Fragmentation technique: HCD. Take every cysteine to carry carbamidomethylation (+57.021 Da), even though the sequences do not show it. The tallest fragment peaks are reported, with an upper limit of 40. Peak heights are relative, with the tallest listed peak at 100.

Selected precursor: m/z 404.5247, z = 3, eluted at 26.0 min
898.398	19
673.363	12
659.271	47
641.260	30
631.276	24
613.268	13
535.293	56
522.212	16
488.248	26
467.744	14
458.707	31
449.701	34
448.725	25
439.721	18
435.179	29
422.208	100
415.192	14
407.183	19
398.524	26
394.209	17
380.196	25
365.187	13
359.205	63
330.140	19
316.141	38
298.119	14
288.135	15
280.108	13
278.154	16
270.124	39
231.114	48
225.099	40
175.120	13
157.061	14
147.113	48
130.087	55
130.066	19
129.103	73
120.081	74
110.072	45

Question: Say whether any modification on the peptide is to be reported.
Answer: No.

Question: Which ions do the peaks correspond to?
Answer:
mz,ion
110.07,imm(H)
129.10,y_1-H2O
130.09,y_1-NH3
147.11,y_1
225.10,internal HS
278.15,y_2
288.14,a_2
298.12,b_2-H2O
330.14,b_5-H2O 2+
365.19,y_3
380.20,y_7 2+
398.52,prec-H2O 3+
415.19,b_7-H2O 2+
422.21,y_4
435.18,b_3-H2O
439.72,y_8-H2O 2+
448.73,y_8 2+
458.71,b_8-H2O 2+
522.21,b_4-H2O
535.29,y_5
659.27,b_5-H2O

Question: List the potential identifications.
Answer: EWHSHLGSMK
Estimated confidence: strong, 90%

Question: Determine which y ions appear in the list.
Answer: y1, y2, y3, y4, y5, y7 and y8.

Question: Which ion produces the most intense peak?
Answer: For m/z 422.208, the assignment is y_4: the last 4 residues (GSMK), charge 1+.